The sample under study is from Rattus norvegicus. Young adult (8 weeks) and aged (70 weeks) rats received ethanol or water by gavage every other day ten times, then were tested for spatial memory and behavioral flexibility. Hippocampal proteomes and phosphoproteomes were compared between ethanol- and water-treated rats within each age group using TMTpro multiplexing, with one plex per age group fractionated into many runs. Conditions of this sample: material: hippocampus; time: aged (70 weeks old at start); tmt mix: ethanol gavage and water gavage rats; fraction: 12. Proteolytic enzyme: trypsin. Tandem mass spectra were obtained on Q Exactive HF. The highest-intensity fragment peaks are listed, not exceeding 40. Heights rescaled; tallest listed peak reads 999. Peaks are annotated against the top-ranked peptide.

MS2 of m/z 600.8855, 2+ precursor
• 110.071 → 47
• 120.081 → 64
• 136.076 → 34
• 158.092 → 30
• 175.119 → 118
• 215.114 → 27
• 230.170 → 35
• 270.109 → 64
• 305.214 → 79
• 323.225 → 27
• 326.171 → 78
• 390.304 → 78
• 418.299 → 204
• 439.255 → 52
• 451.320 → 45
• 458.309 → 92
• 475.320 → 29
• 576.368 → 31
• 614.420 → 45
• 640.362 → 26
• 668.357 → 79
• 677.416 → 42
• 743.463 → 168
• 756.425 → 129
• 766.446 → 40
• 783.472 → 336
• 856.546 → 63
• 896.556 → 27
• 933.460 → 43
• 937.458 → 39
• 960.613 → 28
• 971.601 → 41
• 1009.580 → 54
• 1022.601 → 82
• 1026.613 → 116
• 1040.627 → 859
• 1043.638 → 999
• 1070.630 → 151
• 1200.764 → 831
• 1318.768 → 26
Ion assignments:
  1200.764 precursor+
  783.472 y7+
  418.299 b1+
  743.463 b4+
  175.119 y1+
  458.309 y4+
  305.214 cleaved tag
  326.171 internal PVE
  390.304 a1+
  856.546 b5+
  439.255 internal PVEI
  614.420 b3+
  766.446 y7-NH3+
  158.092 y1-NH3+
  215.114 y2-NH3+
Best hit: [TMTpro]-LPVEILGR
P(correct): 0.99
Mods: a TMTpro tag on the N-terminus; Calculated monoisotopic mass: 1199.7562 Da; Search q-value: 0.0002; Protein match: Epidermal growth factor receptor pathway substrate 15 (Eps15, A0A8I5YC99); Organism: Rattus norvegicus; Neutral mass: 1199.756 Da